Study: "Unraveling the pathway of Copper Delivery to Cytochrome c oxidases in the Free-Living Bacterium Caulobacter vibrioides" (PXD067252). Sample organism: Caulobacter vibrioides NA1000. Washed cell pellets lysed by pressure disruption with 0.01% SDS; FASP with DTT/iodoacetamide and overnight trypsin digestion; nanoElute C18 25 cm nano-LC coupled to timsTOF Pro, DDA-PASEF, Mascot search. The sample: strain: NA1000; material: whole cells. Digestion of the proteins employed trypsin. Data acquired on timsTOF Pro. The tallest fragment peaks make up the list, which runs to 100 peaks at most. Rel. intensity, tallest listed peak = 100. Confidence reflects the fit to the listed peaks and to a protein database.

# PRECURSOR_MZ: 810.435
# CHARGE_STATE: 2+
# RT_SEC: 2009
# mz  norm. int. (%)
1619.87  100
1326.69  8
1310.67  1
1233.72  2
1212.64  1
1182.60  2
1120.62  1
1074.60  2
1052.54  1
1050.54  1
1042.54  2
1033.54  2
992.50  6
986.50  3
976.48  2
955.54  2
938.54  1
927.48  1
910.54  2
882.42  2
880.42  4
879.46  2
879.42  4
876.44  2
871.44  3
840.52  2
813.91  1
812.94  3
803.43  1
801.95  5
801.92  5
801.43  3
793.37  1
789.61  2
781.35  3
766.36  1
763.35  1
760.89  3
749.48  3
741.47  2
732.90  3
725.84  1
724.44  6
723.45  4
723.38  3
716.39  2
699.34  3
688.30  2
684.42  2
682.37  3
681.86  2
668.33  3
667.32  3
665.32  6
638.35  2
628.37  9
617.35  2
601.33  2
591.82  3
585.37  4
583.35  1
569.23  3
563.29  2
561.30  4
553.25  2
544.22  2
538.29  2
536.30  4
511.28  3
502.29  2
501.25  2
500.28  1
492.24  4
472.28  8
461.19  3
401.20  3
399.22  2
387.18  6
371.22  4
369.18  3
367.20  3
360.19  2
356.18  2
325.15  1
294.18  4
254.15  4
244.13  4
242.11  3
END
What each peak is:
y2 294.18
b4-H2O 369.18
b7++ 371.22
b4 387.18
int(GTEL) 401.20
b5 500.28
y10++ 617.35
b6 628.37
y5 665.32
y11++ 681.86
y12-H2O++ 723.38
b7-H2O 723.45
y13++ 760.89
precursor-H2O++ 801.43
precursor-NH3++ 801.92
b8 840.52
y7 879.42
y7 isotope 880.42
b9 955.54
y8 992.50
b12 1326.69
Possible sequences:
1. VGTELKLVDENQFK, very high, 99%
PTMs: none; Calculated monoisotopic mass: 1618.8566 Da; Share of listed intensity explained: 25%; Cleavages seen: 9 of 13; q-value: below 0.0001; Protein: Aspartate--tRNA(Asp/Asn) ligase (aspS, Q9A734); Protein positions: 432-445; Taxon: Caulobacter vibrioides; Measured neutral mass: 1618.855 Da